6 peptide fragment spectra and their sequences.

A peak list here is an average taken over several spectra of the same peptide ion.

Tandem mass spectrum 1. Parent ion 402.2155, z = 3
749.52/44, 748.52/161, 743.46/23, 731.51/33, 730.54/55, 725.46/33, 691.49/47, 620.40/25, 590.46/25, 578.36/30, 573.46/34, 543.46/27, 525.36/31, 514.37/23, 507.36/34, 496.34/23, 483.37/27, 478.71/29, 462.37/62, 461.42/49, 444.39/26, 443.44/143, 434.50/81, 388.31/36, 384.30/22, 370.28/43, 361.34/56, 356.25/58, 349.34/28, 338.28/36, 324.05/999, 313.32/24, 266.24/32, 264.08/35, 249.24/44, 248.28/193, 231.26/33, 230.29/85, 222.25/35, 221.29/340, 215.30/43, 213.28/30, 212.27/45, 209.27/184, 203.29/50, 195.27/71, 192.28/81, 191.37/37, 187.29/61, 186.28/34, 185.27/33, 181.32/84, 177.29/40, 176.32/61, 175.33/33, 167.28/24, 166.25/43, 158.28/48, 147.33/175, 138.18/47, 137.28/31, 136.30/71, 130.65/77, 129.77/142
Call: TFAHGTQTLTK - 0.99
Chemical formula: C53H85N15O17 | Explained intensity: 33% | Residues whose order the peaks leave open: T1-A3
Peak assignments: a2 at 221.29 | y2 at 248.28 | y1 at 147.33 | y7 at 748.52 | y8(2+) at 443.44 | y2-18 at 230.29 | y3(2+) at 181.32 | y8-18(2+) at 434.50 | y4 at 462.37 | y3 at 361.34 | y6 at 691.49 | y7 isotope at 749.52 | y5 at 590.46 | b5 at 514.37 | b7 at 743.46

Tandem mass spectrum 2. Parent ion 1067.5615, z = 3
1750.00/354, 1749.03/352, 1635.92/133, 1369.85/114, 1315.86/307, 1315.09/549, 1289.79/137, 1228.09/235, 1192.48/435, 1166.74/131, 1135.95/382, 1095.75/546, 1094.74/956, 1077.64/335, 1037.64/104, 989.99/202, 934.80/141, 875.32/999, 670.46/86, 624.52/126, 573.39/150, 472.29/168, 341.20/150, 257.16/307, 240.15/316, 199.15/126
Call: SQQQTSSALVVADHPPANGFAPPVNNLTLVK - 0.90
Chemical formula: C141H226N40O45 | Explained intensity: 76% | Residues whose order the peaks leave open: S1-Q4, T5-S7, V10-H14, P15-N18, G19-A21, P22-K31
Peak assignments: y17(2+) at 875.32 | y10 at 1094.74 | y26(2+) or b26(2+) at 1315.09 | y10 isotope at 1095.75 | y23(2+) at 1192.48 | y22(2+) at 1135.95 | y17 isotope at 1750.00 | y17 at 1749.03 | y24(2+) at 1228.09 | y29-18(3+) at 989.99 | b4 at 472.29 | y3-18 at 341.20 | y5 or b5 at 573.39 | y18-18(2+) at 934.80 | b2-17 at 199.15 | y13 at 1369.85 | y6-17 at 670.46

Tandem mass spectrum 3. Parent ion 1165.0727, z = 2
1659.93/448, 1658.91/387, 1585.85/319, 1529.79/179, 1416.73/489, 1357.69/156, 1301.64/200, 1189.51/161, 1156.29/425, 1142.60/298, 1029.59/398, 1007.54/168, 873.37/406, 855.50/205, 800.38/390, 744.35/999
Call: VFSSHLELDLSEVEPC(cam)VSGPK - 0.90
Chemical formula: C102H161N25O35S | Explained intensity: 82% | Residues whose order the peaks leave open: V1-L6, L10-E12, P15-K21
Peak assignments: y7 at 744.35 | y13 at 1416.73 | y15 isotope at 1659.93 | parent-18(2+) at 1156.29 | y8 at 873.37 | b7 at 800.38 | y15 at 1658.91 | b14 at 1585.85 | y8-18 at 855.50 | y12 at 1301.64 | y14 at 1529.79 | b12 at 1357.69

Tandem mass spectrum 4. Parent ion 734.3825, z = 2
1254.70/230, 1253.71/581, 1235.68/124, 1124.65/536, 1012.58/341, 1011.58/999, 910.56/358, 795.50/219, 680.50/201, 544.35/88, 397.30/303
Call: TLEITDDVLASYK - 0.99
Chemical formula: C65H106N14O24 | Explained intensity: 98% | Residues whose order the peaks leave open: T1-L2, V8-A10, S11-K13
Peak assignments: y9 at 1011.58 | y11 at 1253.71 | y10 at 1124.65 | y8 at 910.56 | y9 isotope at 1012.58 | y3 at 397.30 | y11 isotope at 1254.70 | y7 at 795.50 | y6 at 680.50 | y11-18 at 1235.68

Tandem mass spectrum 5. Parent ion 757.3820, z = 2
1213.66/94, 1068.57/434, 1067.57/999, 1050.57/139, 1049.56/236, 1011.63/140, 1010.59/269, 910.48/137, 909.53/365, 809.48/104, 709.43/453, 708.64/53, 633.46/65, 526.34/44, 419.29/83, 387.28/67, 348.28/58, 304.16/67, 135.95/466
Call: VALYGTTVDTTNMK - 0.90
Chemical formula: C65H108N16O23S | Explained intensity: 89% | Residues whose order the peaks leave open: V1-Y4, T7-V8, D9-K14
Peak assignments: y10 at 1067.57 | imm Y at 135.95 | y6 at 709.43 | y10 isotope at 1068.57 | y8 at 909.53 | y9 at 1010.59 | y10-18 at 1049.56 | y9 isotope at 1011.63 | y10-18 isotope at 1050.57 | y8 isotope at 910.48 | y11-17 at 1213.66 | a4 at 419.29

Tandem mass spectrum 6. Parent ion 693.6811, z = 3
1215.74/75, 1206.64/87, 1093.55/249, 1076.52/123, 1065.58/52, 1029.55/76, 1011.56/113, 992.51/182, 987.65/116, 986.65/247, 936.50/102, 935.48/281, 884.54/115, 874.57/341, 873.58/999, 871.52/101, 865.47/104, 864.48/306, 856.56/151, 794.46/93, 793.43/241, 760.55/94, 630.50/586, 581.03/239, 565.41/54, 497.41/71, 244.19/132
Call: RYPM(ox)NDAAGTINEIGATIR - 0.90
Chemical formula: C87H143N27O30S | Explained intensity: 83% | Residues whose order the peaks leave open: R1-D6, N12-E13, I14-R19
Peak assignments: y8 at 873.58 | y6 at 630.50 | y8 isotope at 874.57 | b7 at 864.48 | b8 at 935.48 | b10 at 1093.55 | y9 at 986.65 | b6 at 793.43 | b9 at 992.51 | y8-17 at 856.56 | b10-17 at 1076.52 | y9 isotope at 987.65 | b7 isotope at 865.47 | b8 isotope at 936.50 | y17-18(2+) at 871.52 | b6 isotope at 794.46 | b11 at 1206.64 | y12 at 1215.74 | a10 at 1065.58

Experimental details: Source organism: Zea mays. Spectra were acquired by HCD fragmentation. Expect fragment mass errors of up to 0.5 m/z.